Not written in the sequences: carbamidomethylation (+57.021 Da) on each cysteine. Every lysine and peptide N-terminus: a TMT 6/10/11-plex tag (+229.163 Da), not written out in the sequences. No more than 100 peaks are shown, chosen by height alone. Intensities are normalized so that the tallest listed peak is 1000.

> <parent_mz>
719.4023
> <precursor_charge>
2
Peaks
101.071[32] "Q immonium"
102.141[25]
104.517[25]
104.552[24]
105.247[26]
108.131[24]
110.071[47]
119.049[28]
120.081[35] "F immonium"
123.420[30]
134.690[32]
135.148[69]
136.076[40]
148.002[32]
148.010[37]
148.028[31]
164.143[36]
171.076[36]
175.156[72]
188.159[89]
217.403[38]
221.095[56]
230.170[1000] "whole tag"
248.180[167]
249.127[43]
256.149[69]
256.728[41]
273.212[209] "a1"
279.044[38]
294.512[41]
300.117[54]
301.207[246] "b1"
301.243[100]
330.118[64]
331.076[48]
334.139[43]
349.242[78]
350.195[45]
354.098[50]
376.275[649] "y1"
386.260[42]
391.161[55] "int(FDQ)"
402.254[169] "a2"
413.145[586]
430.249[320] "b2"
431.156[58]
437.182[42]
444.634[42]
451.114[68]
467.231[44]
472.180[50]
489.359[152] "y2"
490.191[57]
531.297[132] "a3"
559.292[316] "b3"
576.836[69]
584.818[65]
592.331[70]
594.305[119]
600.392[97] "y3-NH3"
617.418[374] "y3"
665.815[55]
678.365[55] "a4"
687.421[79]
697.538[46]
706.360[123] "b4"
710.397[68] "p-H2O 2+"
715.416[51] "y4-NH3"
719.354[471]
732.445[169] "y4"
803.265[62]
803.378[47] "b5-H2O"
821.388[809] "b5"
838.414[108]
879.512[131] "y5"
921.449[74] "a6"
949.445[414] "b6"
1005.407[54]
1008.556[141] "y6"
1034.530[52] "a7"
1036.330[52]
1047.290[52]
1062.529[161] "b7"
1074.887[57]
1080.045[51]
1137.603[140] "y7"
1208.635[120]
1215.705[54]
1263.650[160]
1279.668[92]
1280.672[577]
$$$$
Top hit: AEEFDQIK
Posterior probability: 0.99
PTMs: only the fixed ones; Molecular formula: C59[13C]8H106N12[15N]2O20; Mass error: -1.1 ppm; Neutral mass: 1436.790 Da

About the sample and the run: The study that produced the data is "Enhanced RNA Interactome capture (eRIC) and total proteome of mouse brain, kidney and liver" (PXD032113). The biological source of the sample is Mus musculus. The sample: strain: C57BL/6J; genotype: wild type. Protease used: trypsin. Tandem mass spectra were obtained on Orbitrap Fusion Lumos.